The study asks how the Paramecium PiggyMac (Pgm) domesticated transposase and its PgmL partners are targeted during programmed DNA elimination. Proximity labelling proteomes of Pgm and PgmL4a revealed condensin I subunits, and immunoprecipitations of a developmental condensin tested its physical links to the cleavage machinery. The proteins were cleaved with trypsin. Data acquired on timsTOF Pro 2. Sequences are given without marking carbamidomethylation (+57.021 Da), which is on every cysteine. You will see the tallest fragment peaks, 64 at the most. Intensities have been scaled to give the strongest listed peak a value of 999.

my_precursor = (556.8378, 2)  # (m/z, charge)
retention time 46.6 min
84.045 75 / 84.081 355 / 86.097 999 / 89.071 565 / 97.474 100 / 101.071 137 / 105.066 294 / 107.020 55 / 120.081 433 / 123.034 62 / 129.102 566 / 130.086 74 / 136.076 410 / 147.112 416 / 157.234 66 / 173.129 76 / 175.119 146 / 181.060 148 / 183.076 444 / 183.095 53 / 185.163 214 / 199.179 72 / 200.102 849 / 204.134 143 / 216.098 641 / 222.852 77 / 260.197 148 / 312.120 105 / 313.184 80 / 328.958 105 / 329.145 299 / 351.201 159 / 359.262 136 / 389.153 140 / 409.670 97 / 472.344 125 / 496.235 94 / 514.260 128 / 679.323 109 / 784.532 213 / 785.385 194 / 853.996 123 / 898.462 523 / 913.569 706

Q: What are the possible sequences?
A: AQEAQILVLK, 0.99

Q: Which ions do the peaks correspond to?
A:
86.097: immonium L/I
200.102: b2
913.569: y8
129.102: y1-H2O
183.076: b2-NH3
147.112: y1
84.081: immonium K-NH3
329.145: b3
784.532: y7
260.197: y2
101.071: immonium Q
359.262: y3
472.344: y4
312.120: b3-NH3
313.184: AQI internal
84.045: immonium E-H2O
130.086: y1-NH3

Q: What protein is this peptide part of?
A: Structural maintenance of chromosomes protein (GSPATT00012024001, A0D0A5), residues 222 to 231 (shared; other genes: 1).

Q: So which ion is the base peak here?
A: The ion immonium L/I accounts for m/z 86.097: the immonium ion of leucine or isoleucine.

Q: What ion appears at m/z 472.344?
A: You are looking at y4 at m/z 472.344, which corresponds to the last 4 residues (LVLK), charge 1+.

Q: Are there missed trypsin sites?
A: Count: 0.